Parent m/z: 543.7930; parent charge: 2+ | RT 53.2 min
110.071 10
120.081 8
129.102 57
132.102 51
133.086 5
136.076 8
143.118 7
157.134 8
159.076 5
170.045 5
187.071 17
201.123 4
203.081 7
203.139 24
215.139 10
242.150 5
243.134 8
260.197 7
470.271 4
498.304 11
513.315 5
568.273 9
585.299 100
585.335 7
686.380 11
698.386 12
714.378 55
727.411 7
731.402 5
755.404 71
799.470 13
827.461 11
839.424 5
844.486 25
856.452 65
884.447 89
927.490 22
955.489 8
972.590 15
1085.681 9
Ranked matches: {"REIADLGEAL": "secure"}
Modifications: none
Formula: C46H79N13O17
Share of listed intensity explained: 62%
Backbone bonds with an ion: 6 of 9
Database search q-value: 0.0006
Protein: Alanine--tRNA ligase, cytoplasmic (AARS1, P49588)
Position in protein: 793-802
Protein's organism: Homo sapiens
Observed mass: 1085.571 Da
Assignments:
132.102,y1
159.076,int AD-CO
187.071,int AD
203.139,y2
215.139,int EI-CO
243.134,int EI
470.271,b4
568.273,b5-NH3
585.299,b5
698.386,b6
727.411,a7
755.404,b7
856.452,a8
884.447,b8
927.490,a9
955.489,b9

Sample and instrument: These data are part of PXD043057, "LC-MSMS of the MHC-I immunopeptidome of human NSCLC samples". In terms of species, the sample is from Homo sapiens. Sample conditions: material: lung tumor tissue; clinical group: non-small cell lung carcinoma; extract: MHC class I immunoprecipitation (W6/32), eluted peptides. No protease was used to prepare these peptides. Spectra were acquired on orbitrap.